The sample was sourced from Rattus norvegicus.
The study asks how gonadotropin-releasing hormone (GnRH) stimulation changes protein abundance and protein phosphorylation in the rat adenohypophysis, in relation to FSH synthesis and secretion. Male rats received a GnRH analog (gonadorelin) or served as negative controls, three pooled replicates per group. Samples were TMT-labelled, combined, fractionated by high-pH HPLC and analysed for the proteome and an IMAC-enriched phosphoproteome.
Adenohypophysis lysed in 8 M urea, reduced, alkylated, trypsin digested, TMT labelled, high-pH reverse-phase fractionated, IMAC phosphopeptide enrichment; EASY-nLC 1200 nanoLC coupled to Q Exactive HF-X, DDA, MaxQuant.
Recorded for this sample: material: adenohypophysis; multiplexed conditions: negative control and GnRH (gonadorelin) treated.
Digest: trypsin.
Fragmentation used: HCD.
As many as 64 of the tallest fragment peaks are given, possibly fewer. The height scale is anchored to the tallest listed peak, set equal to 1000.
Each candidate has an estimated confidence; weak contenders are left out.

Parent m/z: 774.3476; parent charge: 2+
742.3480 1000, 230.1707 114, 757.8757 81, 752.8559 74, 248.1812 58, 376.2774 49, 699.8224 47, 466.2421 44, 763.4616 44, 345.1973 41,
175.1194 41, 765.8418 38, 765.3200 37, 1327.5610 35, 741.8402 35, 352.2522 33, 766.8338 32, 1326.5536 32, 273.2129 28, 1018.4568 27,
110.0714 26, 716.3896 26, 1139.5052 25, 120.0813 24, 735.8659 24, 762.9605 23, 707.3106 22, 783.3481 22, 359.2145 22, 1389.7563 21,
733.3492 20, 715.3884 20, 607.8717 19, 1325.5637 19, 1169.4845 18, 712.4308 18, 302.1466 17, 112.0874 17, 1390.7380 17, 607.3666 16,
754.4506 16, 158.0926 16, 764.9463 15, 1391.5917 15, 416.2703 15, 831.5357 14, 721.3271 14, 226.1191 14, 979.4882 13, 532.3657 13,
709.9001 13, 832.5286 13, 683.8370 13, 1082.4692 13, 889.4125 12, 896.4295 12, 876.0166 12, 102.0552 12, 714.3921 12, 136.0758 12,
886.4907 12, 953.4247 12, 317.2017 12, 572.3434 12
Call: [TMT6plex]-DC[Carbamidomethyl]M[Oxidation]LGMEFSGR
Estimated probability: 90%
Close rivals: -
PTMs: a TMT 6/10/11-plex tag on the N-terminus, carbamidomethylation on C2 and oxidation on M3
Formula: C60[13C]4H103N16[15N]O21S3
Monoisotopic mass: 1546.6781 Da
Intensity explained: 57%
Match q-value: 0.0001
Protein match: Fatty acid synthase (Fasn, P12785)
Residues: 1590-1600
Protein's organism: Rattus norvegicus
Measured neutral mass: 1546.681 Da
Peak assignments:
  102.0552 E immonium
  112.0874 R-NH3 immonium
  120.0813 F immonium
  158.0926 y(1)-NH3
  175.1194 y(1)
  230.1707 tag ion
  302.1466 y(3)-NH3
  317.2017 a(1)
  345.1973 b(1)
  466.2421 y(4)
  742.3480 p-CH4SO^2+
  765.8418 p-NH3^2+
  783.3481 y(7)
  889.4125 b(6)-CH4SO
  896.4295 y(8)
  953.4247 b(6)
  1018.4568 b(7)-CH4SO
  1082.4692 b(7)
  1139.5052 y(10)-CH4SO